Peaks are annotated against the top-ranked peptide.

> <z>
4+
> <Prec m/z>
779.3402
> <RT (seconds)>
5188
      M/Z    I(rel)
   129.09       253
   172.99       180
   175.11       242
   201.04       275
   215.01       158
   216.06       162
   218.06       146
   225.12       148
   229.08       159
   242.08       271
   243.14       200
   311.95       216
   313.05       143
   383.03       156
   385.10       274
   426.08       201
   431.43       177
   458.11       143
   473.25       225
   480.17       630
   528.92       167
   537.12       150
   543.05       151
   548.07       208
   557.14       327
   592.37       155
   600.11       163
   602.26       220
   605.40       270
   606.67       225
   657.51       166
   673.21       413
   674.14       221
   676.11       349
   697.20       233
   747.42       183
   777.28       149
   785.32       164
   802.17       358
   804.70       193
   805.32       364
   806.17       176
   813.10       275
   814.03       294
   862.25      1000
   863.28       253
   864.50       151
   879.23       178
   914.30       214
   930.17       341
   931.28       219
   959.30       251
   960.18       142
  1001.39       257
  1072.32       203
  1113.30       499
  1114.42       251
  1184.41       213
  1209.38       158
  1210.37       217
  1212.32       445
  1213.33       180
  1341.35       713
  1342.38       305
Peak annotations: y(1) +R 175.11, y(4) +INA 473.25, y(5) +E 602.26, y(6) +A 673.21, y(7) +E 802.17, y(8) +Q 930.17, y(9) +A 1001.39, b(11)(2+) 676.11, b(14)(2+) +MAG 805.32, b(15)(2+) +M(ox) 879.23, b(16)(2+) +A 914.30, y(2)-NH3 229.08, y(7)-NH3 785.32, b(6)-NH3 697.20, b(22)-H2O(2+) 1212.32, a(1) 129.09, a(3) 385.10, y(10) or b(9) 1072.32, y(6) iso1 674.14, y(8) iso1 931.28
Candidate: RKQDDADQDMM(ox)MAGM(ox)ASQAAQEAEINAR
Match confidence: doubtful
Runners-up: RKQDDADQDM(ox)MMAGM(ox)ASQAAQEAEINAR - doubtful; RKQDDADQDMM(ox)M(ox)AGMASQAAQEAEINAR - doubtful; RKQDDADQDMMM(ox)AGM(ox)ASQAAQEAEINAR - doubtful
Localization is not certain.
Source protein: Laminin subunit gamma-1 (LAMC1, P11047)
Species: Homo sapiens
Precursor neutral mass: 3113.332 Da

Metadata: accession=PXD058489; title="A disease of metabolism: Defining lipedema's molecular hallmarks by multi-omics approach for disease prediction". The sample material stems from Homo sapiens. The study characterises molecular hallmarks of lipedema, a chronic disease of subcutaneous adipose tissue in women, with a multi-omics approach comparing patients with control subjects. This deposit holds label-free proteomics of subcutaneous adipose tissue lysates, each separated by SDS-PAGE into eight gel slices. The sample: run type: fraction series; material: subcutaneous adipose tissue; fraction: gel slice 1. The protease used was trypsin. The instrument was Orbitrap Fusion Lumos. Fragments were measured at unit resolution, so match them within 0.5 m/z.